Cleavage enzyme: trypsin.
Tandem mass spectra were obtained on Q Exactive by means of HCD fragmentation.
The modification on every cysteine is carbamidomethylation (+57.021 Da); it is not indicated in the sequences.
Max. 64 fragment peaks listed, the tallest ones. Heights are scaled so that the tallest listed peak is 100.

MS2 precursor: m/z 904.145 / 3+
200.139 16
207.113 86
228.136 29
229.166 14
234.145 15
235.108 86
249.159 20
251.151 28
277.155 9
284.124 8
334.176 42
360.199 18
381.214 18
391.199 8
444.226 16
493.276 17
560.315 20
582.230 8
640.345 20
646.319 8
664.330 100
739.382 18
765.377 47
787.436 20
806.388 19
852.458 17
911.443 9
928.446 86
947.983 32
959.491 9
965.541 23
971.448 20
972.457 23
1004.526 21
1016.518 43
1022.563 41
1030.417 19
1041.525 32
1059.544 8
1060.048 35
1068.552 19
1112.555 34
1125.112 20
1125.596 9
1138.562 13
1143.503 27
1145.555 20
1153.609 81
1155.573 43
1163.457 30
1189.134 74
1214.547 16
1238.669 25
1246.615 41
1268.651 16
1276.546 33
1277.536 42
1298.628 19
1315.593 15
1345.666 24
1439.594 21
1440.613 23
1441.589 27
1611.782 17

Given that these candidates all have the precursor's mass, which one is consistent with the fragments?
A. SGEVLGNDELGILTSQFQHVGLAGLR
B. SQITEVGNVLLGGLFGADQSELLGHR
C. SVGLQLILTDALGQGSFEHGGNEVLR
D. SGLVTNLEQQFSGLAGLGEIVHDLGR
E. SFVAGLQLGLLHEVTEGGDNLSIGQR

E = SFVAGLQLGLLHEVTEGGDNLSIGQR.

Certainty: 0.99
Identified fragments: 200.139 is int NL-CO, 207.113 is a_2, 228.136 is int NL, 235.108 is b_2, 251.151 is int LH, 334.176 is b_3, 360.199 is y_3, 444.226 is b_5-H2O, 493.276 is int LLHE, 560.315 is y_5, 664.330 is y_13-H2O++, 787.436 is y_7, 806.388 is y_15++, 947.983 is y_18++, 959.491 is y_9, 1004.526 is y_19++, 1016.518 is y_10, 1059.544 is y_20-H2O++, 1060.048 is y_20-NH3++, 1068.552 is y_20++, 1125.112 is y_21++, 1145.555 is y_11, 1153.609 is y_22++, 1189.134 is y_23++, 1238.669 is y_24++, 1246.615 is y_12, 1268.651 is b_25++, 1345.666 is y_13, 1611.782 is y_15